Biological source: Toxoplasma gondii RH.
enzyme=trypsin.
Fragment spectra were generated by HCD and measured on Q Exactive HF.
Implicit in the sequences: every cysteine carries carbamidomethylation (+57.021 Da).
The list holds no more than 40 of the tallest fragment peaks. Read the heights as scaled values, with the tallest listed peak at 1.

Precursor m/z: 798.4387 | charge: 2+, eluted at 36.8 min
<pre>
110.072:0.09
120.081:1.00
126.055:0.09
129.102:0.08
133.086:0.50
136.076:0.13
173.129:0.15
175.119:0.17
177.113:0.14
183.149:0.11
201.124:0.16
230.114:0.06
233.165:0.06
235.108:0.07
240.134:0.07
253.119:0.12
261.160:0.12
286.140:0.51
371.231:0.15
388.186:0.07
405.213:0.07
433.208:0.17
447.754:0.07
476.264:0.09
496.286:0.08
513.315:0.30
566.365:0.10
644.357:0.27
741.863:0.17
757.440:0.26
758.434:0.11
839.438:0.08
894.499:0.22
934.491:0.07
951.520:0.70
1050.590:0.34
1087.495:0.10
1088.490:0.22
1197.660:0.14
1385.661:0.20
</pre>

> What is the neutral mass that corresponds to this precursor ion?
1594.863 Da, calculated as (m/z − 1.00728) × 2.

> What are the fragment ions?
175.119,y1
513.315,y4
644.357,y5
757.440,y6
894.499,y7
447.754,y7^2+
951.520,y8
476.264,y8^2+
1050.590,y9
1197.660,y10
286.140,b3
839.438,b8
496.286,y4-NH3
934.491,y8-NH3
233.165,int LF-CO
261.160,int LF
433.208,int GDLF
110.072,imm. H
120.081,imm. F

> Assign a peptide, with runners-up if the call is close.
IGDLFVGHLMPQLR (confidence 0.99)